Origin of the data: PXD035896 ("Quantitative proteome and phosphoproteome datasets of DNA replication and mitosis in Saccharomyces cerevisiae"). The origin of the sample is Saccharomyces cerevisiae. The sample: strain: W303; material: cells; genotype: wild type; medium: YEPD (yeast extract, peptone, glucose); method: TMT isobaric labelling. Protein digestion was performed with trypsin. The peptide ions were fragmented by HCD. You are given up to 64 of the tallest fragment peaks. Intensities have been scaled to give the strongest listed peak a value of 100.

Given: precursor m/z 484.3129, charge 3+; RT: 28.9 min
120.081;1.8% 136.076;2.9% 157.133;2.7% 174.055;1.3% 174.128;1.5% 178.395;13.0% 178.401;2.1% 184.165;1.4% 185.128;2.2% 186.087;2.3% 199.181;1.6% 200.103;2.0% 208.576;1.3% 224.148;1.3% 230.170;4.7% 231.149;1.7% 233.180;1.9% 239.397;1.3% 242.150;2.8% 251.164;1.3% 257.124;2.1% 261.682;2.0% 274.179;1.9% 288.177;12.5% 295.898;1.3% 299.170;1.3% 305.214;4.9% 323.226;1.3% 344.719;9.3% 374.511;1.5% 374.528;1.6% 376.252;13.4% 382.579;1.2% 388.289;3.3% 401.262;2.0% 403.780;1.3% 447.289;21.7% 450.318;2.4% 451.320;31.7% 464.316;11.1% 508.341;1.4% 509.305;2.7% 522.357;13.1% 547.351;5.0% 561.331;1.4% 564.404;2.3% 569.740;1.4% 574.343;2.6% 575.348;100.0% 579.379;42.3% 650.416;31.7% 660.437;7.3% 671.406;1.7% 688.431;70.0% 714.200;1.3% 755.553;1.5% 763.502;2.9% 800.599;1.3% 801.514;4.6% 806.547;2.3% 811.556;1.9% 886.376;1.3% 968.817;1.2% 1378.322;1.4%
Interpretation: [+304.2071]-AAQLLAGAK[+304.2071]
Chance of being right: 99%
Other possibilities: none
Elemental formula: C53[13C]14H117N13[15N]4O17 | Calculated mass: 1449.9164 Da | Backbone bonds with an ion: 8 of 8 | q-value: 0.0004 | Protein: Nucleolar protein NET1 (NET1, P47035) | Protein's organism: Saccharomyces cerevisiae | Measured neutral mass: 1449.917 Da
Interpreted peaks:
m/z 157.133: LA-28 internal
m/z 185.128: LA internal
m/z 200.103: AQ internal
m/z 242.150: QL internal
m/z 261.682: y2^2
m/z 305.214: cleaved tag
m/z 376.252: b1
m/z 447.289: b2
m/z 451.320: y1
m/z 522.357: y2
m/z 547.351: a3
m/z 575.348: b3
m/z 579.379: y3
m/z 650.416: y4
m/z 660.437: a4
m/z 671.406: b4-17
m/z 688.431: b4
m/z 763.502: y5
m/z 801.514: b5